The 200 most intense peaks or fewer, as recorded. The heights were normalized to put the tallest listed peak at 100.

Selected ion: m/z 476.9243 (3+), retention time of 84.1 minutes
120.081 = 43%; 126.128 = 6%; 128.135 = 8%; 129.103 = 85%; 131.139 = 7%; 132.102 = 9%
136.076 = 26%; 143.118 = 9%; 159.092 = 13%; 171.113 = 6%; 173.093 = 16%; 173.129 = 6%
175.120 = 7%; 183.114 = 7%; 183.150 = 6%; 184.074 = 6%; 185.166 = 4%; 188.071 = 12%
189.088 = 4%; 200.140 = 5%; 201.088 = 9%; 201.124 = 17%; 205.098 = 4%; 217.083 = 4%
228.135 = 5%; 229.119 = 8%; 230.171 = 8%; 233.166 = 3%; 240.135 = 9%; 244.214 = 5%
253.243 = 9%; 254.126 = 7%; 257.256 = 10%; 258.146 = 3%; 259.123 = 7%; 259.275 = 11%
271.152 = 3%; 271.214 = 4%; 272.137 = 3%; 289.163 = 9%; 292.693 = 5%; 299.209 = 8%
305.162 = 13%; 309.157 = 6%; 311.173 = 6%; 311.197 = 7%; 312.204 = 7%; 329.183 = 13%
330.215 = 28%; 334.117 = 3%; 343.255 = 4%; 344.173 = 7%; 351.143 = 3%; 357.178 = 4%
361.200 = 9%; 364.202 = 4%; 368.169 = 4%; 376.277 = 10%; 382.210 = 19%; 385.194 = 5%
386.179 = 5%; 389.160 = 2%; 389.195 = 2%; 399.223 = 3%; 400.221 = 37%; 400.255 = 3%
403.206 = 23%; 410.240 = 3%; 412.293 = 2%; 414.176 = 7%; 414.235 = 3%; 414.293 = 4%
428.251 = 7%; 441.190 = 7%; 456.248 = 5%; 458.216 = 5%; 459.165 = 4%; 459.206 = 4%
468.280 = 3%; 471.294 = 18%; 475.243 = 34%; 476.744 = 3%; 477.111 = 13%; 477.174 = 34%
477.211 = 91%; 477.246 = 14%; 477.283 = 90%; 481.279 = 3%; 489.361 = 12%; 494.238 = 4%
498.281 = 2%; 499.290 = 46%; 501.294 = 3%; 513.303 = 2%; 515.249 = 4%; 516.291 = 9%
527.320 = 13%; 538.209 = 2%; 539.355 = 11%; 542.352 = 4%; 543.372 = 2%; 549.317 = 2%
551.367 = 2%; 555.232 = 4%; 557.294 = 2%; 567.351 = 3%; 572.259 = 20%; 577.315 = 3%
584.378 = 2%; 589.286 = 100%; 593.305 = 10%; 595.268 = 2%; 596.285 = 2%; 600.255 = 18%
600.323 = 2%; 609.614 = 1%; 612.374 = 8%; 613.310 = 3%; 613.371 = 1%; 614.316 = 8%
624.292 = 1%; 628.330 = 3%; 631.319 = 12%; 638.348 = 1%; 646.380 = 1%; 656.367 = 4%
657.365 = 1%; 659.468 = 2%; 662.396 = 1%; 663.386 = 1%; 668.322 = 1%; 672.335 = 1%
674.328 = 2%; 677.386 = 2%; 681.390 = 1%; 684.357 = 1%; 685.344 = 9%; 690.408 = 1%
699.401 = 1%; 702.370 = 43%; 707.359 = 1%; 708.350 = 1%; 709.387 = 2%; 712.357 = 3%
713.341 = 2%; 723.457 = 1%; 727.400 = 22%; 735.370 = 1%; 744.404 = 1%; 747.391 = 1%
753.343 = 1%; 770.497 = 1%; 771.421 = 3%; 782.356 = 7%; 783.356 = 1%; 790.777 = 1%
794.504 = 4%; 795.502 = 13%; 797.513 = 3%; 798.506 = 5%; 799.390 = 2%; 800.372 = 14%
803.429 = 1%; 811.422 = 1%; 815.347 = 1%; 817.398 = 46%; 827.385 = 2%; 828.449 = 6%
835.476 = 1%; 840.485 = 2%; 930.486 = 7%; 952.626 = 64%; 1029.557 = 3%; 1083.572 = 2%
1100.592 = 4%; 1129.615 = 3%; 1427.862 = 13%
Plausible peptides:
#1 AEKAVIDLNNRW - high
Modifications: none
Chemical formula: C63H101N19O19
Calculated mass: 1427.7521 Da
Share of listed intensity explained: 34%
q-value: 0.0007
Organism: Homo sapiens
Ion assignments: y4 589.29 | y6 817.40 | b5 499.29 | y5 702.37 | b4 400.22 | y3 475.24 | b7 727.40 | y4-NH3 572.26 | b4-H2O 382.21 | a5 471.29 | a2 173.09 | y6-NH3 800.37 | imm. W 159.09 | b3 329.18 | b2 201.09 | y2 361.20 | y5-NH3 685.34 | internal KAV 299.21 | b6 612.37 | y2-NH3 344.17 | internal EKAV 428.25 | y7 930.49 | b3-H2O 311.17 | y3-NH3 458.22 | internal NNR 385.19 | internal IDLN 456.25 | y1 205.10 | y9 1100.59 | b7(2+) 364.20 | internal AVID 399.22 | b5-H2O 481.28 | y8 1029.56 | y6-H2O 799.39 | internal LNNR 498.28 | internal KAVI 412.29 | b7-H2O 709.39 | y9-NH3 1083.57 | a6 584.38 | b8 840.49 | a7 699.40

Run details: The origin of the sample is Homo sapiens. Sample details: material: lung tumor tissue; clinical group: non-small cell lung carcinoma; extract: MHC class I immunoprecipitation (W6/32), eluted peptides. The peptides were measured without protease digestion. MS instrument: orbitrap.